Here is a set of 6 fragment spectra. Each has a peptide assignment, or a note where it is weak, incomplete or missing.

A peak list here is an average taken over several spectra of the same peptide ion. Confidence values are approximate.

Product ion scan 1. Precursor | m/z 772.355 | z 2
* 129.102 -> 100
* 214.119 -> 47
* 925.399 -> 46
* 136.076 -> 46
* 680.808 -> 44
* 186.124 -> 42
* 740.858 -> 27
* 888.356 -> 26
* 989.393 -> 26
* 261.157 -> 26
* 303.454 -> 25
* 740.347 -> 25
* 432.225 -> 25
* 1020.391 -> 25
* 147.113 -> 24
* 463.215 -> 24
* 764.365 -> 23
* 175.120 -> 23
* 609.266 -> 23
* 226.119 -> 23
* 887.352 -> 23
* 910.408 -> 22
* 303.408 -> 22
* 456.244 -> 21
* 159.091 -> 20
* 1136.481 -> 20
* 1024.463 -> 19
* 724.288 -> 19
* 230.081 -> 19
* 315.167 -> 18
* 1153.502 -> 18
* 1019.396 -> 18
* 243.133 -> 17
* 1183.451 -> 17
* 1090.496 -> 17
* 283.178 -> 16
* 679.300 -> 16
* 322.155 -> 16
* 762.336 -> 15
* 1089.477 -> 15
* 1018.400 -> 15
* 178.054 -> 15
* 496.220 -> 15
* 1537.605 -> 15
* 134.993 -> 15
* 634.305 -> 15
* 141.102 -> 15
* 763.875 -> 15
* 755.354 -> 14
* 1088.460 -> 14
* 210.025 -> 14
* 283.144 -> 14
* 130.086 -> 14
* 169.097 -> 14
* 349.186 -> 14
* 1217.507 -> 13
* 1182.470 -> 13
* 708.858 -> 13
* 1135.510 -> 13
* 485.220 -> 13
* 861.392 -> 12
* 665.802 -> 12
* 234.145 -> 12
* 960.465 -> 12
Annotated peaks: 175.120 = y(1) +R | 322.155 = y(2) +M(ox) | 485.220 = y(3) +Y | 679.300 = y(5) +GH | 989.393 = y(7) +YM(ox) | 1088.460 = y(8) +V | 1217.507 = y(9) +E | 609.266 = y(9)²⁺ | 665.802 = y(10)²⁺ +L | 214.119 = b(3) +GGV | 456.244 = b(5) +LE | 762.336 = y(6)-CH4SO | 925.399 = y(7)-CH4SO | 1024.463 = y(8)-CH4SO | 1153.502 = y(9)-CH4SO | 186.124 = a(3) | 740.347 = precursor-CH4SO²⁺ | 136.076 = Imm-Y | 740.858 = precursor-CH4SO²⁺ isotope | 1089.477 = y(8) isotope | 1090.496 = y(8) 2nd isotope
Likeliest peptide: GGVLEVYM(ox)GHYM(ox)R
Confidence: 0.99
Lower-ranked matches: nothing close

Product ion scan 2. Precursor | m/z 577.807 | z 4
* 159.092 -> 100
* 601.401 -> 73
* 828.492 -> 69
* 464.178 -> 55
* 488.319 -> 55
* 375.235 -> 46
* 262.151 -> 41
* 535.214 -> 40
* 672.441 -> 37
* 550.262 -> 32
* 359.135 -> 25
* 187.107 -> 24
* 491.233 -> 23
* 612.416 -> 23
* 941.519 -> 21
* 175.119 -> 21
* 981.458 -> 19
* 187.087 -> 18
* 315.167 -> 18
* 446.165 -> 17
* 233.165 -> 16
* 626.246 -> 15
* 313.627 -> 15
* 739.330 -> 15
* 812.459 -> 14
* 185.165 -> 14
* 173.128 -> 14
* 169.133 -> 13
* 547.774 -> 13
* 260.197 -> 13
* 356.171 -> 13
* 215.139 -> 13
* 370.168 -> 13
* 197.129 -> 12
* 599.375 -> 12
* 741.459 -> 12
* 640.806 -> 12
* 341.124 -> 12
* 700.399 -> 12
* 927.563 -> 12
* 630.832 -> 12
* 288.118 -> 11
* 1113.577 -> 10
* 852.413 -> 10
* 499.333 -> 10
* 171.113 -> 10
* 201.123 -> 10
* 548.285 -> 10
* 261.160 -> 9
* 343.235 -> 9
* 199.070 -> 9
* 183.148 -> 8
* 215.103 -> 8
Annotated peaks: 343.235 = y(3) +PVK | 499.333 = y(4) +R | 612.416 = y(5) +L | 741.459 = y(6) +E | 828.492 = y(7) +S | 927.563 = y(8) +V | 626.246 = b(5) | 313.627 = b(5)²⁺ | 739.330 = b(6) +I | 370.168 = b(6)²⁺ | 852.413 = b(7) +L | 981.458 = b(8) +E | 491.233 = b(8)²⁺ | 547.774 = b(9)²⁺ +L | 640.806 = b(11)²⁺ +AD | 288.118 = internal ADT | 548.285 = b(9)²⁺ isotope
Likeliest peptide: GC(cam)HRDILELADTVSELRPVK
Confidence: 0.99
Lower-ranked matches: nothing close

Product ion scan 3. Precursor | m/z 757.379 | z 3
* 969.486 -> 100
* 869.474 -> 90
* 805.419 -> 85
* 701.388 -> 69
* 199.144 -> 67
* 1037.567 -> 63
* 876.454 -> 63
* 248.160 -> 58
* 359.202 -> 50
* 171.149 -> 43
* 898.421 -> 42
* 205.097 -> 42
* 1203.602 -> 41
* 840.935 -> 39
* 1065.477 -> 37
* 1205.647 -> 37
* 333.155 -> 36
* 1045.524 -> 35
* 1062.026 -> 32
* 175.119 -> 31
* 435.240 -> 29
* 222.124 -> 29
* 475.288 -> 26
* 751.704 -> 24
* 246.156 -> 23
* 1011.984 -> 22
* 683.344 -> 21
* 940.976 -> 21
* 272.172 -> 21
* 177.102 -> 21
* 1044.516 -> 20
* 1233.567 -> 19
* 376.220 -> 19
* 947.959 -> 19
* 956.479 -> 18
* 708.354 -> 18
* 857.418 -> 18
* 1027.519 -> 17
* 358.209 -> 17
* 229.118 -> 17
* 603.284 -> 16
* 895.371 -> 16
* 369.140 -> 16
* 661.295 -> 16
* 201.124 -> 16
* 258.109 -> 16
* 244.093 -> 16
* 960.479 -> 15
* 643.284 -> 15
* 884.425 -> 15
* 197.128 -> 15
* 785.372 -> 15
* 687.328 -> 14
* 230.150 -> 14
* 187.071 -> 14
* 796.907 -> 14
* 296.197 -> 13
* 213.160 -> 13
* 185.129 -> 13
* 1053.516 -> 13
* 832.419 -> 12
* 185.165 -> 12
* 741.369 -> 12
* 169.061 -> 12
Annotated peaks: 248.160 = y(2) +TK | 376.220 = y(3) +Q | 475.288 = y(4) +V | 701.388 = y(6) +PE | 869.474 = y(8) +PA | 435.240 = y(8)²⁺ | 1037.567 = y(10) +PA | 1205.647 = y(12) +PA | 940.976 = y(19)²⁺ | 969.486 = y(20)²⁺ +G | 1062.026 = y(22)²⁺ +GQ | 708.354 = y(22)³⁺ | 205.097 = b(2) +FG | 333.155 = b(3) +Q | 895.371 = b(9) | 1065.477 = b(11) +VA | 1233.567 = b(13) +PA | 230.150 = y(2)-H2O | 358.209 = y(3)-H2O | 960.479 = y(20)-H2O²⁺ | 1053.516 = y(22)-NH3²⁺ | 177.102 = a(2) | 751.704 = precursor-NH3³⁺ | 171.149 = internal VV-CO | 197.128 = internal PV | 199.144 = internal VV | 201.124 = internal EV-CO | 229.118 = internal EV | 296.197 = internal PVV
Likeliest peptide: FGQGEAAPVVAPAPAPAPEVQTK + a potassium ion in place of a proton (+37.956 Da) (site open)
Confidence: 0.99
Lower-ranked matches: nothing close

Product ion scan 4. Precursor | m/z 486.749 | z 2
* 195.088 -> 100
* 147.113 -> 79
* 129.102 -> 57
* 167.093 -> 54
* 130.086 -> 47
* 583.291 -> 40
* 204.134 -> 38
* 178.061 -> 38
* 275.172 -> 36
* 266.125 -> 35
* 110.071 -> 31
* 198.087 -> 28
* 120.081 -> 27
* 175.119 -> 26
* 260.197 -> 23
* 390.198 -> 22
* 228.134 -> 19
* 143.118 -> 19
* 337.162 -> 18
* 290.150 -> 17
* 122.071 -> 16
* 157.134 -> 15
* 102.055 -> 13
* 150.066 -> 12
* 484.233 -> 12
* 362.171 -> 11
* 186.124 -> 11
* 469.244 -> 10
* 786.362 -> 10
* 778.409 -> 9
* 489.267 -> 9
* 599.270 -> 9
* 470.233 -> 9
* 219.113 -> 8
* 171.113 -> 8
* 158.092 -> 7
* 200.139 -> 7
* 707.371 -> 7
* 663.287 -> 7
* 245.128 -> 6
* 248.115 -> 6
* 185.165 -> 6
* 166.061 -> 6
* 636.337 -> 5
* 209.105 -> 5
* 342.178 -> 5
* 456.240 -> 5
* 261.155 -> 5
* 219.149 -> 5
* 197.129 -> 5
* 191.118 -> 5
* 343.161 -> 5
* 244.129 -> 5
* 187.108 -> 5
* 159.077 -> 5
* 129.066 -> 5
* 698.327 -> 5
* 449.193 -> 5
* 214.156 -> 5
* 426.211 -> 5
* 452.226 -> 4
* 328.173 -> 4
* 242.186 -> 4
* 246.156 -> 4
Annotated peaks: 147.113 = y(1) +K | 204.134 = y(2) +G | 275.172 = y(3) +A | 390.198 = y(4) +D | 489.267 = y(5) +V | 636.337 = y(6) +F | 707.371 = y(7) +A | 778.409 = y(8) +A | 195.088 = b(2) +GH | 266.125 = b(3) +A | 337.162 = b(4) +A | 484.233 = b(5) +F | 698.327 = b(7) +VD | 129.102 = y(1)-H2O | 130.086 = y(1)-NH3 | 186.124 = y(2)-H2O | 187.108 = y(2)-NH3 | 248.115 = b(3)-H2O | 167.093 = a(2) | 456.240 = a(5) | 129.066 = internal AG | 191.118 = internal AF-CO | 209.105 = internal HA | 219.113 = internal AF | 290.150 = internal AAF | 343.161 = internal VDAG | 362.171 = internal FVD | 110.071 = Imm-H | 120.081 = Imm-F
Likeliest peptide: GHAAFVDAGK
Confidence: 0.99
Lower-ranked matches: nothing close

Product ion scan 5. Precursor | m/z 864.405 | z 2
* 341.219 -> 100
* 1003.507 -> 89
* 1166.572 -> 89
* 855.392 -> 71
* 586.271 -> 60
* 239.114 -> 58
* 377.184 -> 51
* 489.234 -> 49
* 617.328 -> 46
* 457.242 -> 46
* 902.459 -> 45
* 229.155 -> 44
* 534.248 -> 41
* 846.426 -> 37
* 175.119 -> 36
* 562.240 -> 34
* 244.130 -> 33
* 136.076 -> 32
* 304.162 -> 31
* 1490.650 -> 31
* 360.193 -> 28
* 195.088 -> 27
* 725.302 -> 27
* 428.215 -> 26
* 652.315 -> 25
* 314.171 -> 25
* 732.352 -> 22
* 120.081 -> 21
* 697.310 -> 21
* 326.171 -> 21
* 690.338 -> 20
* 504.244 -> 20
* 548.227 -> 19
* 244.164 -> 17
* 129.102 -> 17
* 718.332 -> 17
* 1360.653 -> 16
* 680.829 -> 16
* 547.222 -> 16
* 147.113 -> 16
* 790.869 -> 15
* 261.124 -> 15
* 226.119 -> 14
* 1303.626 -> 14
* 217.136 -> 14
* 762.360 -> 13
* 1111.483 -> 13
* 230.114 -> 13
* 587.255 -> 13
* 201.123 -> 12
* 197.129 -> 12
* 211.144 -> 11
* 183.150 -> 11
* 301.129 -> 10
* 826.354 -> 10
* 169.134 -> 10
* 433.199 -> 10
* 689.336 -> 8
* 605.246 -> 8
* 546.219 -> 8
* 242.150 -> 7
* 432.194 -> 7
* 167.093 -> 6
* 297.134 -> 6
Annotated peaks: 175.119 = y(1) +R | 304.162 = y(2) +E | 433.199 = y(3) +E | 504.244 = y(4) +A | 617.328 = y(5) +L | 732.352 = y(6) +D | 902.459 = y(8) +GI | 1003.507 = y(9) +T | 1166.572 = y(10) +Y | 1303.626 = y(11) +H | 652.315 = y(11)²⁺ | 1360.653 = y(12) +G | 680.829 = y(12)²⁺ | 762.360 = y(13)²⁺ +Y | 790.869 = y(14)²⁺ +G | 562.240 = b(5) | 725.302 = b(6) +Y | 826.354 = b(7) +T | 1111.483 = b(10) +GID | 534.248 = a(5) | 697.310 = a(6) | 855.392 = precursor-H2O²⁺ | 167.093 = internal GH-CO | 195.088 = internal GH | 301.129 = internal HY | 314.171 = internal LAE | 120.081 = Imm-F | 136.076 = Imm-Y
Likeliest peptide: FGYGHYTGIDLAEER
Confidence: 0.99
Lower-ranked matches: nothing close

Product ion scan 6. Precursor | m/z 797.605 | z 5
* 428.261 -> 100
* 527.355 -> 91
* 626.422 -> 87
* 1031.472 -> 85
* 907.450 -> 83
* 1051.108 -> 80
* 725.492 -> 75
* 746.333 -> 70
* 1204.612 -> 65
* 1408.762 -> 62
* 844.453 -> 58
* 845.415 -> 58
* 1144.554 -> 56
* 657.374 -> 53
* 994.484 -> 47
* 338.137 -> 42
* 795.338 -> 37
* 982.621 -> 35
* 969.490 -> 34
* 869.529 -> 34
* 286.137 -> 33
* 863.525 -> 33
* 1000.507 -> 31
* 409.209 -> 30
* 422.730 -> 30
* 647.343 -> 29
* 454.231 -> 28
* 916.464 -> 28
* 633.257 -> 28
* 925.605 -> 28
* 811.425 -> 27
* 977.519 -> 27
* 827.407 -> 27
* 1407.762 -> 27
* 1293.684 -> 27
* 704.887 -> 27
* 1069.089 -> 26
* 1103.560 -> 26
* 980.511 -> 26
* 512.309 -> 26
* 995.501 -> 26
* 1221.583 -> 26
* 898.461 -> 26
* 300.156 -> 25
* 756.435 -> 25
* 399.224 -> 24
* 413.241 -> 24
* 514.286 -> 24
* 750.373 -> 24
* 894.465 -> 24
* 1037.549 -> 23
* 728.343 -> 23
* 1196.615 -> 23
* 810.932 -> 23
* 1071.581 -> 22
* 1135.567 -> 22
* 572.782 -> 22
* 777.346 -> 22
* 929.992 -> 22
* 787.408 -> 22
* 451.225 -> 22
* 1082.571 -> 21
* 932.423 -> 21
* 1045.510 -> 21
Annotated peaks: 907.450 = y(8) | 454.231 = y(8)²⁺ | 994.484 = y(9) +S | 1204.612 = y(11) +PL | 286.137 = b(3) +GDL | 399.224 = b(4) +L | 512.309 = b(5) +L | 898.461 = b(9) | 969.490 = b(10) +A | 1082.571 = b(11) +L | 995.501 = y(9) isotope
Likeliest peptide: GDLLLAADEALPAVQSASVDVVWMAEQPLSPGQSYDIK
Confidence: 0.60
Lower-ranked matches: nothing close

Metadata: Taxonomy: Escherichia coli. Fragment ions were generated by HCD.